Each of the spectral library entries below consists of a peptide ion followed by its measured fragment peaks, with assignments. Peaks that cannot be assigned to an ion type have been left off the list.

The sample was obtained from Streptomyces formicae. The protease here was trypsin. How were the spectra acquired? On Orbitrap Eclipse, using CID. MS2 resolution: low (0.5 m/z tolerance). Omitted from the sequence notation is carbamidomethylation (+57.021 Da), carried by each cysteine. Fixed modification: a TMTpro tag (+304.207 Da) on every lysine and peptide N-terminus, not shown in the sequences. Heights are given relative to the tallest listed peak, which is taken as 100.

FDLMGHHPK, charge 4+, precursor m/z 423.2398
337.58	41	y6^3
343.25	16	y3^2
375.26	71	y7^3
411.71	23	y4^2
440.23	76	y5^2
451.32	10	y1
452.29	12	b1
505.76	100	y6^2
548.39	20	y2
562.29	11	y7^2
567.25	67	b2
568.22	15	b2+i
571.81	27	b7^2
680.40	53	b3
681.32	13	b3+i
Confidence: 99%

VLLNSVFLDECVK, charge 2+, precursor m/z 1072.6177
376.30	18	a1
404.26	62	b1
451.35	73	y1
452.38	18	y1+i
517.33	54	b2
518.39	20	b2+i
550.38	20	y2
630.44	48	b3
710.48	39	y3
744.50	39	b4
821.48	19	y4-H2O
831.56	46	b5
839.41	100	y4
840.47	58	y4+i
912.57	43	b6-H2O
930.58	56	b6
954.44	61	y5
1050.53	27	y6-NH3
1190.67	38	b8
1214.62	96	y7
1305.77	60	b9
1313.70	22	y8
1400.67	32	y9
1434.76	19	b10
1514.75	37	y10
1627.81	24	y11
1740.91	20	y12
Confidence: 99%

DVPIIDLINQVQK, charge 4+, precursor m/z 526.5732
290.23	20	y2^2
451.29	35	y1
460.84	35	y5^2
470.24	8	b6-H2O^2
479.28	24	b6^2
491.27	9	a2
517.31	100	y6^2
519.28	27	b2
535.82	21	b7^2
562.28	8	y2-NH3
573.82	13	y7^2
579.37	87	y2
580.33	14	y2+i
592.51	48	b8^2
631.38	39	y8^2
678.50	6	y3
688.08	50	y9^2
713.41	34	b10^2
729.44	49	b4
730.42	9	b4+i
762.96	19	b11^2
957.50	13	b6
Confidence: 99%

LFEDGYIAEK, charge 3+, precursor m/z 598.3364
326.24	4	y3^2
382.75	10	y4^2
433.71	2	b5^2
451.30	62	y1
452.30	6	y1+i
515.28	43	b6^2
562.80	3	b7-H2O^2
571.77	100	b7^2
580.36	69	y2
581.29	13	y2+i
607.32	25	b8^2
633.34	7	y3-H2O
651.39	69	y3
652.37	13	y3+i
671.85	30	b9^2
764.48	5	y4
765.49	2	y4+i
866.40	11	b5
867.35	4	b5+i
1011.49	3	b6-H2O
1029.52	55	b6
1030.44	18	b6+i
1142.58	7	b7
1143.49	4	b7+i
Confidence: 99%